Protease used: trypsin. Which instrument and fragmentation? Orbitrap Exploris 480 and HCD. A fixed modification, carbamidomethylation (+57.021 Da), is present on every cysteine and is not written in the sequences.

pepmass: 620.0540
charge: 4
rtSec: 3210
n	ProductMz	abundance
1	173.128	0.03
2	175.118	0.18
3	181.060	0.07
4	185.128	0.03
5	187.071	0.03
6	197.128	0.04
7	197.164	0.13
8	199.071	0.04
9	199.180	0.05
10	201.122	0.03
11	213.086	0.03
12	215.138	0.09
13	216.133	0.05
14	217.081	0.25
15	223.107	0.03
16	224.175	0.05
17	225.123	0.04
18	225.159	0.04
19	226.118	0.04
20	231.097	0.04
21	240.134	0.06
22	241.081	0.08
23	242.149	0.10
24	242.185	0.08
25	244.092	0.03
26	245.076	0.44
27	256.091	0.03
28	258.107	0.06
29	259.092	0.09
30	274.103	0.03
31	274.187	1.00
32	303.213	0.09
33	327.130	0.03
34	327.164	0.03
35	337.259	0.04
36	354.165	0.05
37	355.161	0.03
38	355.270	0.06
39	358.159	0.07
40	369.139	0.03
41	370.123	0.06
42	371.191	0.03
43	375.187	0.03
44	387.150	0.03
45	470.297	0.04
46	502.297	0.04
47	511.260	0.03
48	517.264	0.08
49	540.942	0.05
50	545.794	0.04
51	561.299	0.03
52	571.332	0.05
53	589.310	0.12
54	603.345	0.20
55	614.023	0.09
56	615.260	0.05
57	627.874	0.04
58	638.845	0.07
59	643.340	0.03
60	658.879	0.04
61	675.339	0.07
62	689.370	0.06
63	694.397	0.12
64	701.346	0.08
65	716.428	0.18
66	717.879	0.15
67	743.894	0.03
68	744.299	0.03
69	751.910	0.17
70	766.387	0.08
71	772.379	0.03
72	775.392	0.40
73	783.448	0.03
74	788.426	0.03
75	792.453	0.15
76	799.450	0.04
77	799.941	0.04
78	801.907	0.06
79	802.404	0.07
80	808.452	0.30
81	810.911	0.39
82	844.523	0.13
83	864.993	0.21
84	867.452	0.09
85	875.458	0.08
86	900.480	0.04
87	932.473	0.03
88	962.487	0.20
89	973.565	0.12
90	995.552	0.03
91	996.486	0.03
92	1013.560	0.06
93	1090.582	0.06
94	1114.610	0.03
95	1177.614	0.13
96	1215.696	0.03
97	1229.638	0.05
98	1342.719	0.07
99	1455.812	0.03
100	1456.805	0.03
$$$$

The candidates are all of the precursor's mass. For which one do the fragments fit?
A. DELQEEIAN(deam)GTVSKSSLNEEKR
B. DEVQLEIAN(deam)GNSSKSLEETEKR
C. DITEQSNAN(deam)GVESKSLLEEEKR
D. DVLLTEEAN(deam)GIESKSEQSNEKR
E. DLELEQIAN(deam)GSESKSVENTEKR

The peptide is DELQEEIAN(deam)GTVSKSSLNEEKR (A). Count of matched b and y ions: 24 for A, 3 for B, 3 for C, 2 for D and 9 for E.

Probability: 99%
Peak identities: 175.118 y(1) +R, 303.213 y(2) +K, 561.299 y(4) +EE, 675.339 y(5) +N, 788.426 y(6) +L, 875.458 y(7) +S, 962.487 y(8) +S, 1090.582 y(9) +K, 545.794 y(9)^2, 1177.614 y(10) +S, 589.310 y(10)^2, 638.845 y(11)^2 +V, 689.370 y(12)^2 +T, 717.879 y(13)^2 +G, 775.392 y(14)^2 +N(deam), 517.264 y(14)^3, 810.911 y(15)^2 +A, 540.942 y(15)^3, 867.452 y(16)^2 +I, 996.486 y(18)^2 +EE, 245.076 b(2) +DE, 358.159 b(3) +L, 615.260 b(5) +QE, 744.299 b(6) +E, 766.387 y(14)-18^2, 801.907 y(15)-18^2, 802.404 y(15)-17^2, 217.081 a(2), 244.092 int AN(deam)G, 256.091 int N(deam)GT-18, 274.103 int N(deam)GT, 369.139 int QEE-18, 371.191 int ELQ, 387.150 int QEE